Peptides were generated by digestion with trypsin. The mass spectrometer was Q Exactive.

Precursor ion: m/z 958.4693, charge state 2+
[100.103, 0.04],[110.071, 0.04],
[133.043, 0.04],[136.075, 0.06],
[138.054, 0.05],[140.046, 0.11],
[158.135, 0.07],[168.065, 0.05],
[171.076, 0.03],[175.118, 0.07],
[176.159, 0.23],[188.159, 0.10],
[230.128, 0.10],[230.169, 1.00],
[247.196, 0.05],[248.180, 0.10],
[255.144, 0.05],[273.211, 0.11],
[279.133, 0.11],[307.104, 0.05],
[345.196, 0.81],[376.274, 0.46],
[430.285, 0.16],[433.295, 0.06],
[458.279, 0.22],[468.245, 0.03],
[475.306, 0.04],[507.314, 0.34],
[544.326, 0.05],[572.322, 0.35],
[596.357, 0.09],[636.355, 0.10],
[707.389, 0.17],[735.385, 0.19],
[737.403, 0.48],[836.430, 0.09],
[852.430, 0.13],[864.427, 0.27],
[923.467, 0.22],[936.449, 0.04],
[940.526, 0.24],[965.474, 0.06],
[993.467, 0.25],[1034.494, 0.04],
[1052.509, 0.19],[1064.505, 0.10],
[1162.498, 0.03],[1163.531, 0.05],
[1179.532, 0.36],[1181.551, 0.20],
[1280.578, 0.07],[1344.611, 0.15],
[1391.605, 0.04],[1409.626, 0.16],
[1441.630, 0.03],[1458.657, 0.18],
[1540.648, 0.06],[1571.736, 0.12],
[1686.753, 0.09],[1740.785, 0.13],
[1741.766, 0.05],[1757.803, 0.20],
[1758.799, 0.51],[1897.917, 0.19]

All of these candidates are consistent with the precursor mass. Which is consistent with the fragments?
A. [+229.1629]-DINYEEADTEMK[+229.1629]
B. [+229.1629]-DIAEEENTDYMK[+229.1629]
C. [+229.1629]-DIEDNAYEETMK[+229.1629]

Answer: A
b and y ion matches: 22 for A, 8 for B and 10 for C.

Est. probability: 0.99
Ion assignments: 136.08 = immonium Y | 230.17 = intact tag | 345.20 = b1 | 376.27 = y1 | 430.29 = a2 | 458.28 = b2 | 507.31 = y2 | 544.33 = a3 | 572.32 = b3 | 636.36 = y3 | 707.39 = a4 | 735.39 = b4 | 737.40 = y4 | 836.43 = a5 | 852.43 = y5 | 864.43 = b5 | 923.47 = y6 | 965.47 = a6 | 993.47 = b6 | 1034.49 = y7-18 | 1052.51 = y7 | 1064.51 = b7 | 1162.50 = b8-17 | 1163.53 = y8-18 | 1179.53 = b8 | 1181.55 = y8 | 1280.58 = b9 | 1344.61 = y9 | 1391.61 = b10-18 | 1409.63 = b10 | 1441.63 = y10-17 | 1458.66 = y10 | 1540.65 = b11 | 1571.74 = y11